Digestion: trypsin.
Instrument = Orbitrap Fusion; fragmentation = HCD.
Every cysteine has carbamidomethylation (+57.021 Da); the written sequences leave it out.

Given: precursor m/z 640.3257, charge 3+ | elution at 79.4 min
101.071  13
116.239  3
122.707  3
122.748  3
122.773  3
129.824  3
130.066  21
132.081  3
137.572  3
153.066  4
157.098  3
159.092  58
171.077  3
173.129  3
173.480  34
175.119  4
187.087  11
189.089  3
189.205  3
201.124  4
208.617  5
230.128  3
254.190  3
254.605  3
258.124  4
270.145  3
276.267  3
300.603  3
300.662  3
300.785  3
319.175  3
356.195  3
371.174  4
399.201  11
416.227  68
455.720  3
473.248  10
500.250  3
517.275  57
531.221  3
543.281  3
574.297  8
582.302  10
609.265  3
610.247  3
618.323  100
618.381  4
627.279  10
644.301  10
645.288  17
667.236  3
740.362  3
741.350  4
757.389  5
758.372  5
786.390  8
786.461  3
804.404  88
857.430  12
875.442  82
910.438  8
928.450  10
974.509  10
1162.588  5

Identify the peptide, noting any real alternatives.
SSQNNLLSTVAWTTPSGR
Probability correct: 0.99

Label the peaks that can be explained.
imm(Q) = 101.071, imm(W) = 159.092, internal ST-H2O = 171.077, internal LS-CO = 173.129, y1 = 175.119, internal ST = 189.089, internal LS = 201.124, y4 2+ = 208.617, internal AW-CO = 230.128, internal AW = 258.124, y6-H2O 2+ = 300.662, y3 = 319.175, y4-NH3 = 399.201, y4 = 416.227, y5-NH3 = 500.250, y5 = 517.275, b5 = 531.221, y6 = 618.323, b6-NH3 = 627.279, b6 = 644.301, b7-NH3 = 740.362, b7 = 757.389, y7-H2O = 786.390, y7 = 804.404, y8-H2O = 857.430, y8 = 875.442, b9-NH3 = 928.450, y9 = 974.509, y11 = 1162.588

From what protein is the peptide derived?
Glycerol kinase (glpK, Q726H4), residues 279 to 296.

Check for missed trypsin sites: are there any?
None.